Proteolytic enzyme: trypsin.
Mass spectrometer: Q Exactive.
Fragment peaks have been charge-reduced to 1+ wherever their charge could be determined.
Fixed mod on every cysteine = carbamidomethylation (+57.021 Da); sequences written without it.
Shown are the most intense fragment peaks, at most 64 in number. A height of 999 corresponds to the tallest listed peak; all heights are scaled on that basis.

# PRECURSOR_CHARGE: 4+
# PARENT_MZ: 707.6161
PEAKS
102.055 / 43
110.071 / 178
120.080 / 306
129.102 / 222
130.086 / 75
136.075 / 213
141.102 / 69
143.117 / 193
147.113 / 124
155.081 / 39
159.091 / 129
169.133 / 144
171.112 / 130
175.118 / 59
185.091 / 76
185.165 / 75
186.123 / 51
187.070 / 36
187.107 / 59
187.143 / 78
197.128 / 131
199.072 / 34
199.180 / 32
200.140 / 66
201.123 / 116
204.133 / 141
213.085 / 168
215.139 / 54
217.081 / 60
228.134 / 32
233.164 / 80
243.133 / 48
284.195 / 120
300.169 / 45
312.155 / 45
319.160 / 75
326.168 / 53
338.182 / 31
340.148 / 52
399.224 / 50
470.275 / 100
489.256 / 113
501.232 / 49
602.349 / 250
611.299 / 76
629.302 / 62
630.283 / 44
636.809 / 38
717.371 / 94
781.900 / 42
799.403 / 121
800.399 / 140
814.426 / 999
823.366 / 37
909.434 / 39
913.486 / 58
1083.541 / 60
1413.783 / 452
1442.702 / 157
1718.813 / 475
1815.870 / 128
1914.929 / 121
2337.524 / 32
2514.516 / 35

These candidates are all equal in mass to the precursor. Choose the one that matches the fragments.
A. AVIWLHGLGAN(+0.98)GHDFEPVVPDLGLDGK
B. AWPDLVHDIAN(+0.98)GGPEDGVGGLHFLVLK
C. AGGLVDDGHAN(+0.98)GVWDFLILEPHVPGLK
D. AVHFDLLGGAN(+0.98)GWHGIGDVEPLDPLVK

A, namely AVIWLHGLGAN(+0.98)GHDFEPVVPDLGLDGK. Match counts for b and y ions: 15 for A, 1 for B, 1 for C and 2 for D.

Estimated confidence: 0.85
Fragment matches: {"147.113": "y1", "204.133": "y2", "319.160": "y3", "602.349": "y6", "717.371": "y7", "814.426": "y8", "913.486": "y9", "171.112": "b2", "284.195": "b3", "470.275": "b4", "1442.702": "b14", "1718.813": "b16", "1815.870": "b17", "1914.929": "b18", "799.403": "b23(3+)", "129.102": "y1-18", "130.086": "y1-17", "186.123": "y2-18", "187.107": "y2-17", "143.117": "a2", "169.133": "int(PV-28)", "185.091": "int(PD-28)", "187.070": "int(AN(+0.98))", "197.128": "int(PV)", "213.085": "int(PD)", "228.134": "int(GLG)", "300.169": "int(IW)", "312.155": "int(VPD)", "326.168": "int(EPV)", "399.224": "int(DLGL)", "611.299": "int(PDLGLD)", "102.055": "imm. E", "110.071": "imm. H", "120.080": "imm. F", "159.091": "imm. W"}